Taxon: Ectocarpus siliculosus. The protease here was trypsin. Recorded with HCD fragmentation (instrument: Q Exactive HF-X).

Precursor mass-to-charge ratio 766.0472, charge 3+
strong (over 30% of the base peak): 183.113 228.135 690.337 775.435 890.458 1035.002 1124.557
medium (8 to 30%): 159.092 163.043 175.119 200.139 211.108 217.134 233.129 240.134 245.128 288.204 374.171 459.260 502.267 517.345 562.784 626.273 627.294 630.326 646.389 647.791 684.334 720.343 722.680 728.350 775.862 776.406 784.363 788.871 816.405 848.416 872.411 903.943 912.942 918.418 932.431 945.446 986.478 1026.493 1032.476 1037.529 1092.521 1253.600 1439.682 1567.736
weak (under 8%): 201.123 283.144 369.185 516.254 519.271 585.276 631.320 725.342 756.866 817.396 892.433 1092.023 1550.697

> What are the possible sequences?
INPFEKQWESFDEETKLR (almost certain, 99%)

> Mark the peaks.
159.092 is Imm-W, 175.119 is y1, 200.139 is a2, 211.108 is b2-17, 217.134 is int(PF-28), 228.135 is b2, 245.128 is int(PF), 288.204 is y2, 374.171 is int(PFE), 502.267 is int(PFEK), 517.345 is y4, 519.271 is y8^2+, 562.784 is y9^2+, 630.326 is int(PFEKQ), 646.389 is y5, 690.337 is y16^3+, 720.343 is y11^2+, 728.350 is y17^3+, 775.435 is y6, 775.862 is y12-17^2+, 816.405 is int(PFEKQW), 848.416 is y13^2+, 890.458 is y7, 903.943 is y14-18^2+, 912.942 is y14^2+, 986.478 is y15^2+, 1035.002 is y16^2+, 1037.529 is y8, 1092.023 is y17^2+, 1092.521 is y17^2+ isotope, 1124.557 is y9, 1253.600 is y10, 1439.682 is y11, 1567.736 is y12